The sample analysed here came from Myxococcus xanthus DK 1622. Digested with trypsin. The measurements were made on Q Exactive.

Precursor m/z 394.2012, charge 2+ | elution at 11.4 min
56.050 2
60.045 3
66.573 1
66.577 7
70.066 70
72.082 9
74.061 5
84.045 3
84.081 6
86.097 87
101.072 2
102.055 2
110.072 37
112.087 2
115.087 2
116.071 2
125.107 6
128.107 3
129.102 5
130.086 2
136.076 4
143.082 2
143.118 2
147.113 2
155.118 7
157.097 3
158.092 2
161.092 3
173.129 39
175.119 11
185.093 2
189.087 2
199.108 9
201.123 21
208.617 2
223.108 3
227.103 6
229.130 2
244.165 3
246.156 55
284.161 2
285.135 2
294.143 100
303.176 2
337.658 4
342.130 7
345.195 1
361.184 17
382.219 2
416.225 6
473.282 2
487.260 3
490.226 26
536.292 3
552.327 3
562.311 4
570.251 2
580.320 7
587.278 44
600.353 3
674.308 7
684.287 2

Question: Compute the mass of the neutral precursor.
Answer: The expression (m/z − 1.00728) × 2 evaluates to 786.388 Da.

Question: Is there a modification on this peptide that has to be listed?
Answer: No, nothing to report.

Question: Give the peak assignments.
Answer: 175.119 (y1), 246.156 (y2), 361.184 (y3), 490.226 (y4), 587.278 (y5), 294.143 (y5²⁺), 674.308 (y6), 337.658 (y6²⁺), 201.123 (b2), 158.092 (y1-NH3), 229.130 (y2-NH3), 570.251 (y5-NH3), 285.135 (y5-H2O²⁺), 173.129 (a2), 157.097 (internal SP-CO), 185.093 (internal SP), 199.108 (internal PE-CO), 227.103 (internal PE), 342.130 (internal PED), 60.045 (imm(S)), 70.066 (imm(P)), 84.045 (imm(E-H2O)), 86.097 (imm(L/I)), 102.055 (imm(E)), 112.087 (imm(R-NH3))

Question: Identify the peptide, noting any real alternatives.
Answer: LSPEDAR
Estimated confidence: 99%

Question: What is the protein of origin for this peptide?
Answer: Oxidoreductase, FAD/FMN-binding (MXAN_3389, Q1D6Y7), residues 217 to 223.

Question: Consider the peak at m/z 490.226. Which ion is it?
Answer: The identity of the m/z 490.226 peak is y4: the last 4 residues (EDAR), charge 1+.

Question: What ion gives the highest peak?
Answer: That's y5²⁺ at m/z 294.143, in other words the last 5 residues (PEDAR), charge 2+.